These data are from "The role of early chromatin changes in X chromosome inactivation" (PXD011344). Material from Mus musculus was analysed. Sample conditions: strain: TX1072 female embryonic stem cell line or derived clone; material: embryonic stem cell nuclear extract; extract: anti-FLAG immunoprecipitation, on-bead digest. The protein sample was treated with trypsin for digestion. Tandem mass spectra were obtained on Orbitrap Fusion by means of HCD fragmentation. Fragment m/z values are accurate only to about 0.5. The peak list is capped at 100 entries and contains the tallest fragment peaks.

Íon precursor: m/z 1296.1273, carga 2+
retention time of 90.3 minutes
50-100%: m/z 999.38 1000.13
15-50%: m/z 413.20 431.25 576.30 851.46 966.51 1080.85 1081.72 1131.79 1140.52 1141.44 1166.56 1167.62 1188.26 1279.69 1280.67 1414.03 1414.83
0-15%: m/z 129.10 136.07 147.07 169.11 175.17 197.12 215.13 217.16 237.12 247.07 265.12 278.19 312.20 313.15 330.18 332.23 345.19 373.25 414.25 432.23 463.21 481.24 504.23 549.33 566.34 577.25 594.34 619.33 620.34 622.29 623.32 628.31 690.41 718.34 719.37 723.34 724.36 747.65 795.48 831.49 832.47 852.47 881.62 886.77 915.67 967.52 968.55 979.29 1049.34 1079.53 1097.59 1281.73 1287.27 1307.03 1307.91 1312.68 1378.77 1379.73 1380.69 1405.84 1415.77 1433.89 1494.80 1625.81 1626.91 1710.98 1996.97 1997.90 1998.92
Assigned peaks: 175.17 -> y1+ +R, 623.32 -> y5+, 724.36 -> y6+ +T, 852.47 -> y7+ +K, 967.52 -> y8+ +D, 1167.62 -> y10+ +SI, 1280.67 -> y11+ +I, 1379.73 -> y12+ +V, 690.41 -> y12++, 1494.80 -> y13+ +D, 1625.81 -> y14+ +M, 915.67 -> y16++ +GF, 999.38 -> y18++ +PA, 1080.85 -> y19++ +Y, 1131.79 -> y20++ +T, 1188.26 -> y21++ +I, 217.16 -> b2+ +TD, 330.18 -> b3+ +I, 431.25 -> b4+ +T, 594.34 -> b5+ +Y, 966.51 -> b9+, 1097.59 -> b10+ +M, 549.33 -> y4-NH3+, 312.20 -> b3-H2O+, 413.20 -> b4-H2O+, 576.30 -> b5-H2O+, 1079.53 -> b10-H2O+, 1287.27 -> parent-H2O++, 136.07 -> imm. Y, 414.25 -> b4-H2O+ M+1, 432.23 -> b4+ M+1, 968.55 -> y8+ M+1, 1281.73 -> y11+ M+1, 1380.69 -> y12+ M+1, 1626.91 -> y14+ M+1
Possible peptides: {"TDITYPAGFMDVISIDKTGEN(+0.98)FR": 0.40, "anything else": 0.60}